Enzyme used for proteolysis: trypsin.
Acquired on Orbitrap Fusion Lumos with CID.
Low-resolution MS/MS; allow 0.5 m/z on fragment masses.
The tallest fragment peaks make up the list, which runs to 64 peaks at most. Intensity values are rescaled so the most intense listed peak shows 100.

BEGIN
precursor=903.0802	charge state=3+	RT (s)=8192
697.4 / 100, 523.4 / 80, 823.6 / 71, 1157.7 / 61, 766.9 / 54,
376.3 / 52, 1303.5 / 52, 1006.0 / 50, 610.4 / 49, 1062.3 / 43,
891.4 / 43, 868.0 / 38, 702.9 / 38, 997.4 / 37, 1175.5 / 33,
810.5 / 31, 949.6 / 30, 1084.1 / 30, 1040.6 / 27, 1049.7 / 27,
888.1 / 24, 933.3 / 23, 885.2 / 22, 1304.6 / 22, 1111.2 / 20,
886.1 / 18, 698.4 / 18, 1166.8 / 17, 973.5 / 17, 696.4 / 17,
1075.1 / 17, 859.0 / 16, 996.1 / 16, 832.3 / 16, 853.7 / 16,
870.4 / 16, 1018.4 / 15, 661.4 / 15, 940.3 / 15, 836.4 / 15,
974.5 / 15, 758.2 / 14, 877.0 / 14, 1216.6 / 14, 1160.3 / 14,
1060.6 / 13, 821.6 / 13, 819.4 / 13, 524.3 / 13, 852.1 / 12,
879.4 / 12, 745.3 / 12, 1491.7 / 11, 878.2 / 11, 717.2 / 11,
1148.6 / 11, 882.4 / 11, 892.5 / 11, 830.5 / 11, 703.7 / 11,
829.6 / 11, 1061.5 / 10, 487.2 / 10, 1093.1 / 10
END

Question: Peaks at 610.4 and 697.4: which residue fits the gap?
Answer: The observed gap, 87.0, agrees with the residue mass of serine (S), 87.0.

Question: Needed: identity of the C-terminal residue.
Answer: It is lysine (K).

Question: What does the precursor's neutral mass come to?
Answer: It comes to 2706.219 Da, via (m/z − 1.00728) × 3.

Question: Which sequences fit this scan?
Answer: {"NQDETEDTELQGMNEYLSSFK[+229.1629]": "99%"}

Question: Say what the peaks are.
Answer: 376.3 is y1, 523.4 is y2, 610.4 is y3, 697.4 is y4, 810.5 is y5, 973.5 is y6, 1216.6 is y8, 702.9 is y10^2+, 766.9 is y11^2+, 823.6 is y12^2+, 888.1 is y13^2+, 996.1 is y15^2+, 1060.6 is y16^2+, 1111.2 is y17^2+, 487.2 is b4, 717.2 is b6, 832.3 is b7, 933.3 is b8, 1062.3 is b9, 1303.5 is b11, 1491.7 is b13, 868.0 is b15^2+, 949.6 is b16^2+, 1006.0 is b17^2+, 1049.7 is b18^2+, 1093.1 is b19^2+, 859.0 is b15-H2O^2+, 940.3 is b16-H2O^2+, 1040.6 is b18-H2O^2+, 1084.1 is b19-H2O^2+, 1157.7 is b20-H2O^2+, 1166.8 is b20^2+ or y18-H2O^2+, 1175.5 is b10 or y18^2+, 524.3 is y2 13C, 698.4 is y4 13C, 1304.6 is b11 13C